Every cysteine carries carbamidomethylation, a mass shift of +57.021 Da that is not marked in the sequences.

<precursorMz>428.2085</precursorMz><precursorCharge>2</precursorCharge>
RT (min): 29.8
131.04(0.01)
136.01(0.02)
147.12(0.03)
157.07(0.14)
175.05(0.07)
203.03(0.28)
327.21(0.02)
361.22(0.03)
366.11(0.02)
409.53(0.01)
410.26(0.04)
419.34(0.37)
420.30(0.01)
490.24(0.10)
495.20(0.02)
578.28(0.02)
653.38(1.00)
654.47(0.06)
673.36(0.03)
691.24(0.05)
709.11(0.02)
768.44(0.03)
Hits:
1. SDYETIK - 0.99
Mods: none
Chemical formula: C37H58N8O15
Explained intensity: 89%
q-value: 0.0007
Protein: Uncharacterized protein (AVEN_10361_1, A0A8X6T7G4)
Protein's organism: Nephila pilipes
Neutral mass: 854.402 Da
Order not fixed by the main ion series: T5-I6
Fragment assignments: y1 147.12 | y3 361.22 | y4 490.24 | y5 653.38 | y5++ 327.21 | y6 768.44 | b2 203.03 | b3 366.11 | b4 495.20 | b5-H2O 578.28 | b6-H2O 691.24 | a2 175.05 | p-H2O++ 419.34 | imm Y 136.01 | y5 isotope 654.47

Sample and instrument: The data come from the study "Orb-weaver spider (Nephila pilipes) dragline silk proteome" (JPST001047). The sample material stems from Nephila pilipes. Recorded for this sample: material: dragline silk. Digestion: trypsin. Which instrument? LTQ Orbitrap. Expect fragment mass errors of up to 0.5 m/z.